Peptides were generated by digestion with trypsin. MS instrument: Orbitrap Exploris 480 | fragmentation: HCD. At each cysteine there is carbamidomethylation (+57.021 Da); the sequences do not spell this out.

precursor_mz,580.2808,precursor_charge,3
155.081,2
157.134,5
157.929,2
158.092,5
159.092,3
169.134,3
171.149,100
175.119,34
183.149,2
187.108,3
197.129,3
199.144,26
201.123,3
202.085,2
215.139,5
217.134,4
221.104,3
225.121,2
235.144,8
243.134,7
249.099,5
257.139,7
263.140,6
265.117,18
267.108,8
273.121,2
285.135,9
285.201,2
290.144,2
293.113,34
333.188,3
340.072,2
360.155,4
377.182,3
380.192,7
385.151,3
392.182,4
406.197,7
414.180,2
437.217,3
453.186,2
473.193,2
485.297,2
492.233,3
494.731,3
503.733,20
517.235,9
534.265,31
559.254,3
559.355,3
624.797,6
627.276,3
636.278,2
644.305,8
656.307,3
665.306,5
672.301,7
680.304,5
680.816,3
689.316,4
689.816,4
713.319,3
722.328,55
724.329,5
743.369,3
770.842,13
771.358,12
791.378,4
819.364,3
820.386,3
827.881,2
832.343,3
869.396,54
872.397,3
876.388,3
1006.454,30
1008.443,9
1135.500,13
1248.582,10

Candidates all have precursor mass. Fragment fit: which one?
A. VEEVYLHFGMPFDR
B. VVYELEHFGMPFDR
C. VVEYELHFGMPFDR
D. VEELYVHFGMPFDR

B = VVYELEHFGMPFDR.

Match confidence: 99%
Fragment matches: y1-NH3+ 158.092, a2+ 171.149, y1+ 175.119, b2+ 199.144, internal EL-CO 215.139, internal EL-H2O 225.121, internal VY-CO 235.144, internal EL 243.134, internal EH-H2O 249.099, internal HF-CO 257.139, internal VY 263.140, internal YE-CO 265.117, internal EH 267.108, y2-NH3+ 273.121, internal HF 285.135, y2+ 290.144, internal YE 293.113, internal PFD 360.155, internal LEH 380.192, internal VYE 392.182, internal YEL 406.197, internal EHF 414.180, y3+ 437.217, internal HFGM 473.193, y8-H2O++ 494.731, y8++ 503.733, y4-NH3+ 517.235, y4+ 534.265, y10++ 624.797, y5+ 665.306, y11-H2O++ 680.304, y11++ 689.316, y11++ 13C 689.816, y6+ 722.328, y12++ 770.842, y13++ 820.386, y7+ 869.396, y8+ 1006.454, y9+ 1135.500, y10+ 1248.582